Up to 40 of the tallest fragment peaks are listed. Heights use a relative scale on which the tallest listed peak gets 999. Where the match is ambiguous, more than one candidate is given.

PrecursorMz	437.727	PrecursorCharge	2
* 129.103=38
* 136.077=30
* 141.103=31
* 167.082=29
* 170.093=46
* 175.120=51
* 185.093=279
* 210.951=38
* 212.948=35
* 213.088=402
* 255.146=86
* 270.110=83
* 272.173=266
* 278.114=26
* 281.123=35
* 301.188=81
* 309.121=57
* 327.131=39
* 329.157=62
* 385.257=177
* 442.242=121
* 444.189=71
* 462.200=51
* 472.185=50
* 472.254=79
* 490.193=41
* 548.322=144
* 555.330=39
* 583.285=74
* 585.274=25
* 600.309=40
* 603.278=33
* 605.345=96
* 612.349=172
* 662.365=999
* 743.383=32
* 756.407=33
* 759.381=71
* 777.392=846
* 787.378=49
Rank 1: PDGGYIPR (0.99)
Modified residues: none; Monoisotopic mass: 873.4345 Da; Share of listed intensity explained: 78%; Bonds covered: 7 of 7; Source protein: Thioredoxin domain-containing protein 12 (TXNDC12, O95881); Protein positions: 107-114; Organism: Homo sapiens; Observed mass: 873.439 Da
Assigned peaks:
* 129.103=38 [?]
* 136.077=30 [immonium Y]
* 141.103=31 [?]
* 167.082=29 [?]
* 170.093=46 [?]
* 175.120=51 [y1]
* 185.093=279 [a2]
* 210.951=38 [?]
* 212.948=35 [?]
* 213.088=402 [b2]
* 255.146=86 [y2-NH3]
* 270.110=83 [b3]
* 272.173=266 [y2]
* 278.114=26 [internal-GGY]
* 281.123=35 [?]
* 301.188=81 [?]
* 309.121=57 [b4-H2O]
* 327.131=39 [b4]
* 329.157=62 [?]
* 385.257=177 [y3]
* 442.242=121 [?]
* 444.189=71 [?]
* 462.200=51 [a5]
* 472.185=50 [b5-H2O]
* 472.254=79 [?]
* 490.193=41 [b5]
* 548.322=144 [y4]
* 555.330=39 [?]
* 583.285=74 [?]
* 585.274=25 [b6-H2O]
* 600.309=40 [?]
* 603.278=33 [b6]
* 605.345=96 [y5]
* 612.349=172 [?]
* 662.365=999 [y6]
* 743.383=32 [?]
* 756.407=33 [?]
* 759.381=71 [y7-H2O]
* 777.392=846 [y7]
* 787.378=49 [?]

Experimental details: The sample material stems from Homo sapiens. Fragmentation | HCD.